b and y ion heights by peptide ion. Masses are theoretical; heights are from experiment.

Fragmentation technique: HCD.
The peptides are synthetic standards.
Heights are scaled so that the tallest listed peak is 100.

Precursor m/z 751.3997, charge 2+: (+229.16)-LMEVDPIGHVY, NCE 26
```
{182.081, 1%} = y1
{281.150, 2%} = y2
{343.254, 3%} = b1
{418.208, 8%} = y3
{474.295, 2%} = b2
{475.230, 12%} = y4
{603.337, 3%} = b3
{611.329, 100%} = b9(2+)
{660.863, 77%} = b10(2+)
{685.367, 32%} = y6
{702.406, 5%} = b4
{800.394, 1%} = y7
{817.433, 74%} = b5
{914.485, 4%} = b6
{1027.570, 25%} = b7
{1084.591, 45%} = b8
{1159.545, 2%} = y10
{1221.650, 3%} = b9
```

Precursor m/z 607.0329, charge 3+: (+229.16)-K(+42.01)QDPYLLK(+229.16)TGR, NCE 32
```
{175.119, 2%} = y1
{322.184, 1%} = b3(2+)
{333.188, 1%} = y3
{370.711, 1%} = b4(2+)
{400.276, 4%} = b1
{528.334, 2%} = b2
{588.869, 100%} = y8(2+)
{643.361, 56%} = b3
{690.446, 1%} = y4
{710.411, 1%} = y10(2+)
{803.530, 1%} = y5
{903.477, 1%} = b5
```

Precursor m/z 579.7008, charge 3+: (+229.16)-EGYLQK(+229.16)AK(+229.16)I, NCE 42
```
{132.102, 7%} = y1
{359.213, 100%} = b1
{416.234, 61%} = b2
{459.331, 25%} = y4(2+)
{489.360, 68%} = y2
{523.360, 51%} = y5(2+)
{560.397, 94%} = y3
{579.298, 89%} = b3
{589.353, 53%} = b6(2+)
{624.871, 48%} = b7(2+)
{661.434, 19%} = y7(2+)
{689.945, 88%} = y8(2+)
{692.382, 55%} = b4
{820.440, 53%} = b5
{917.655, 18%} = y4
{1045.713, 14%} = y5
{1248.735, 6%} = b7
```

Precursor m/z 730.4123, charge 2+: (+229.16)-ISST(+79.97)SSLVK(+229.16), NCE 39
```
{343.254, 74%} = b1
{376.276, 100%} = y1
{430.286, 43%} = b2
{475.344, 36%} = y2
{517.318, 16%} = b3
{588.428, 19%} = y3
{675.460, 18%} = y4
{762.492, 32%} = y5
{872.396, 2%} = b6
```

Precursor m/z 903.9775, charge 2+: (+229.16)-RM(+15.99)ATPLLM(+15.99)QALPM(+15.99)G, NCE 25
```
{223.075, 4%} = y2
{320.127, 100%} = y3
{386.271, 1%} = b1
{433.212, 9%} = y4
{514.810, 2%} = b7(2+)
{604.344, 1%} = b3
{652.357, 6%} = b9(2+)
{687.875, 29%} = b10(2+)
{705.392, 8%} = b4
{744.417, 45%} = b11(2+)
{792.944, 1%} = b12(2+)
{802.444, 2%} = b5
{866.461, 6%} = b13(2+)
{915.528, 3%} = b6
{1028.612, 3%} = b7
{1102.563, 2%} = y10
{1374.744, 3%} = b10
{1487.828, 19%} = b11
```

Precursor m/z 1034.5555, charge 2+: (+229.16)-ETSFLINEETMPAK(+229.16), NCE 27
```
{359.213, 2%} = b1
{376.276, 5%} = y1
{460.260, 1%} = b2
{544.366, 8%} = y3
{547.292, 1%} = b3
{675.406, 1%} = y4
{694.361, 2%} = b4
{776.454, 2%} = y5
{807.445, 3%} = b5
{905.496, 2%} = y6
{920.529, 3%} = b6
{1034.539, 100%} = y7
{1148.582, 2%} = y8
{1261.666, 1%} = y9
{1292.657, 1%} = b9
{1524.745, 1%} = b11
```

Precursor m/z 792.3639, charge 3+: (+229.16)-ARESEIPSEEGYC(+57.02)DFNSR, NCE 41
```
{175.119, 23%} = y1
{229.158, 8%} = b2(2+)
{262.151, 12%} = y2
{293.679, 6%} = b3(2+)
{337.195, 7%} = b4(2+)
{376.194, 11%} = y3
{401.716, 100%} = b5(2+)
{457.308, 11%} = b2
{458.258, 21%} = b6(2+)
{506.785, 13%} = b7(2+)
{523.262, 67%} = y4
{550.301, 10%} = b8(2+)
{614.822, 22%} = b9(2+)
{638.289, 20%} = y5
{679.344, 13%} = b10(2+)
{707.854, 17%} = b11(2+)
{798.320, 30%} = y6
{802.426, 82%} = b5
{915.510, 15%} = b6
{961.383, 11%} = y7
{1018.405, 32%} = y8
{1147.447, 11%} = y9
{1460.575, 7%} = y12
```

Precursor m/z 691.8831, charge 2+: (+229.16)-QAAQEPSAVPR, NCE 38
```
{175.119, 17%} = y1
{272.172, 49%} = y2
{358.229, 72%} = b1
{371.240, 8%} = y3
{429.266, 38%} = b2
{442.277, 5%} = y4
{500.303, 30%} = b3
{529.309, 3%} = y5
{626.362, 100%} = y6
{628.362, 40%} = b4
{755.405, 10%} = y7
{757.404, 83%} = b5
{854.457, 1%} = b6
{883.463, 11%} = y8
{941.489, 8%} = b7
{954.500, 21%} = y9
{1012.526, 22%} = b8
{1025.537, 35%} = y10
{1111.594, 14%} = b9
```

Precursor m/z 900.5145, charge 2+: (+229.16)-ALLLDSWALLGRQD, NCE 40
```
{134.045, 3%} = y1
{262.103, 9%} = y2
{301.207, 100%} = b1
{414.291, 79%} = b2
{475.226, 10%} = y4
{527.375, 42%} = b3
{588.310, 11%} = y5
{640.460, 13%} = b4
{755.486, 43%} = b5
{772.431, 8%} = y7
{842.518, 31%} = b6
{958.510, 5%} = y8
{1028.598, 6%} = b7
{1045.542, 50%} = y9
{1099.635, 13%} = b8
{1273.654, 7%} = y11
{1386.738, 8%} = y12
```

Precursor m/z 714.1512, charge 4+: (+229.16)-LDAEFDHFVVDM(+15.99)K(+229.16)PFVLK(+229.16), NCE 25
```
{376.276, 9%} = y1
{416.778, 3%} = y5(2+)
{458.281, 9%} = b2
{489.360, 12%} = y2
{529.261, 88%} = b7(2+)
{588.428, 3%} = y3
{595.407, 9%} = y6(2+)
{599.696, 3%} = y11(3+)
{602.795, 91%} = b8(2+)
{645.383, 35%} = y12(3+)
{652.330, 76%} = b9(2+)
{658.361, 15%} = b4
{668.925, 47%} = y7(2+)
{674.685, 76%} = b13(3+)
{701.864, 29%} = b10(2+)
{726.438, 47%} = y8(2+)
{732.748, 12%} = y14(3+)
{756.059, 6%} = b15(3+)
{759.377, 41%} = b11(2+)
{775.973, 85%} = y9(2+)
{789.082, 15%} = b16(3+)
{799.441, 15%} = y16(3+)
{805.429, 3%} = b5
{825.507, 100%} = y10(2+)
{826.776, 3%} = b17(3+)
{832.549, 35%} = y5
{832.895, 6%} = b12(2+)
{899.041, 47%} = y11(2+)
{920.456, 35%} = b6
{967.571, 3%} = y12(2+)
{1011.524, 6%} = b13(2+)
```

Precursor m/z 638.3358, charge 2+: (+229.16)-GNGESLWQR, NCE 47
```
{175.119, 100%} = y1
{287.192, 21%} = b1
{303.178, 16%} = y2
{401.235, 16%} = b2
{458.256, 21%} = b3
{489.257, 12%} = y3
{587.299, 79%} = b4
{602.341, 7%} = y4
{674.331, 88%} = b5
{689.373, 19%} = y5
{787.415, 23%} = b6
{875.437, 5%} = y7
{989.480, 2%} = y8
```

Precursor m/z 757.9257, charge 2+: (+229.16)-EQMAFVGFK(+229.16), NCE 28
```
{359.213, 74%} = b1
{376.276, 54%} = y1
{487.271, 56%} = b2
{523.344, 22%} = y2
{580.366, 100%} = y3
{618.312, 47%} = b3
{679.434, 45%} = y4
{689.349, 60%} = b4
{826.502, 43%} = y5
{836.417, 54%} = b5
{897.540, 33%} = y6
{935.486, 40%} = b6
{992.507, 11%} = b7
{1028.580, 18%} = y7
{1139.576, 10%} = b8
{1156.639, 17%} = y8
```

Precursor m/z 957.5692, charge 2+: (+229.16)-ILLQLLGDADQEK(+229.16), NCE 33
```
{343.254, 100%} = b1
{376.276, 57%} = y1
{456.338, 98%} = b2
{505.318, 19%} = y2
{569.422, 85%} = b3
{633.377, 86%} = y3
{697.481, 92%} = b4
{748.404, 17%} = y4
{810.565, 74%} = b5
{819.441, 58%} = y5
{923.649, 52%} = b6
{934.468, 16%} = y6
{980.671, 11%} = b7
{991.489, 78%} = y7
{1095.698, 30%} = b8
{1104.573, 48%} = y8
{1166.735, 6%} = b9
{1217.657, 30%} = y9
{1281.762, 20%} = b10
{1345.716, 17%} = y10
{1409.820, 2%} = b11
{1458.800, 14%} = y11
{1538.863, 5%} = b12
{1571.884, 14%} = y12
```